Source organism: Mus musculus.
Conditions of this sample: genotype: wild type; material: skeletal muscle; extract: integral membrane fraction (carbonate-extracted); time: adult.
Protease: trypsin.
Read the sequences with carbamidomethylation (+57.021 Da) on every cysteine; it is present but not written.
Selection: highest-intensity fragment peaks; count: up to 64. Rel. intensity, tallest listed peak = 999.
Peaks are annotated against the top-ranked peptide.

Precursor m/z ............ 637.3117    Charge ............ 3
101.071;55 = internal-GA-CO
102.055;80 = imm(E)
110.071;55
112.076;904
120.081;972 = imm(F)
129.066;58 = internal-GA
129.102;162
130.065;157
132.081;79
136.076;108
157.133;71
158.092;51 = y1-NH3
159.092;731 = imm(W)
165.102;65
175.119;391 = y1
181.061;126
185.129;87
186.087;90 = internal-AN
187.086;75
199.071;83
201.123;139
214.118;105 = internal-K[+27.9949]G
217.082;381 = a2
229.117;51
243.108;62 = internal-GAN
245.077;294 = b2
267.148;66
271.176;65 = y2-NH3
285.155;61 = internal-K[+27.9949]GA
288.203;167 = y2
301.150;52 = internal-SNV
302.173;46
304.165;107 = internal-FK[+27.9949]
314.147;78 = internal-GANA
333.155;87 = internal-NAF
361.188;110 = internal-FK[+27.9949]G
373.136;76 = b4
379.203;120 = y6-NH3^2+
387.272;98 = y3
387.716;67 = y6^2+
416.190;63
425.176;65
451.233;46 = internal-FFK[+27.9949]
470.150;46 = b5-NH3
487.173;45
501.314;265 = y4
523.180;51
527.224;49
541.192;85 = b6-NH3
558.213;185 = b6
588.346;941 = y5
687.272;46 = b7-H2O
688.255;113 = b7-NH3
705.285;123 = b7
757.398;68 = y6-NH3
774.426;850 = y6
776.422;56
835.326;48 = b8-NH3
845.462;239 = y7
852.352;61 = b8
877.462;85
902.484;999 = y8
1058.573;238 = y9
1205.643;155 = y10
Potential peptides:
#1 DEGANAFFK[+27.9949]GAWSNVLR (0.90)
PTMs: formylation on K9 | Intensity explained: 77% | Bond coverage: 13 of 16 | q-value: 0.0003 | Protein match: ADP/ATP translocase 1 (Slc25a4, P48962) | Location: 264-280 | Protein's organism: Mus musculus | Order not shown by the fragments: D1-E2, G3-A4, N5-A6